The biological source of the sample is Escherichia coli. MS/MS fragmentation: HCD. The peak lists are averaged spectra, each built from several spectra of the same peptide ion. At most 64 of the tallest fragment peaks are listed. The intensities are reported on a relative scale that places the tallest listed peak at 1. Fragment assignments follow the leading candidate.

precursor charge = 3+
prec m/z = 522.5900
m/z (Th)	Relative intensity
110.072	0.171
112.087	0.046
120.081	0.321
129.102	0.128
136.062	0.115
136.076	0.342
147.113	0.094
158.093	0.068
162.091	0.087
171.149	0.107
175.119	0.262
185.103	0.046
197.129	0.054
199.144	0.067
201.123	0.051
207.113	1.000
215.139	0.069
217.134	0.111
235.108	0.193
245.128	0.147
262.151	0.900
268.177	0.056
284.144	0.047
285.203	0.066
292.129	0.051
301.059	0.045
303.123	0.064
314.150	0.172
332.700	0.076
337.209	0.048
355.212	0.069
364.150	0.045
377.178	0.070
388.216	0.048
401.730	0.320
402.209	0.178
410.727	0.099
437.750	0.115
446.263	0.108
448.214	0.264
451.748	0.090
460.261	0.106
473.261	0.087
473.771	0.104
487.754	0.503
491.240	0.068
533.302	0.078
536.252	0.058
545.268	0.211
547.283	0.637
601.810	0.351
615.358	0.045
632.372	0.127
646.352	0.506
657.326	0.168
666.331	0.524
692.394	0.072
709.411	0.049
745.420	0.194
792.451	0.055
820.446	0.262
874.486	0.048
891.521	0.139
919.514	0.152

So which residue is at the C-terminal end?
Arginine, written R.

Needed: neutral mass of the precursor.
1564.748 Da, the result of (m/z minus 1.00728) times 3.

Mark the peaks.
{"175.12": "y1", "337.21": "y5(2+)", "401.73": "y6(2+)", "487.75": "y8(2+)", "545.27": "y9(2+)", "601.81": "y10(2+)", "666.33": "y11(2+)", "235.11": "b2", "364.15": "b3", "158.09": "y1-NH3", "657.33": "y11-H2O(2+)", "207.11": "a2", "112.09": "imm(R-NH3)", "120.08": "imm(F)"}

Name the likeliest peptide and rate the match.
{"SFELDGDEQTLRR": "secure"}

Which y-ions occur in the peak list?
y1, y5, y6, y8, y9, y10 and y11.

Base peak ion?
m/z 207.113 is labelled a2, which refers to the first 2 residues (SF), charge 1+, minus CO.

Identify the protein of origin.
Cystathionine gamma-synthase (metB, P00935), residues 301 to 313.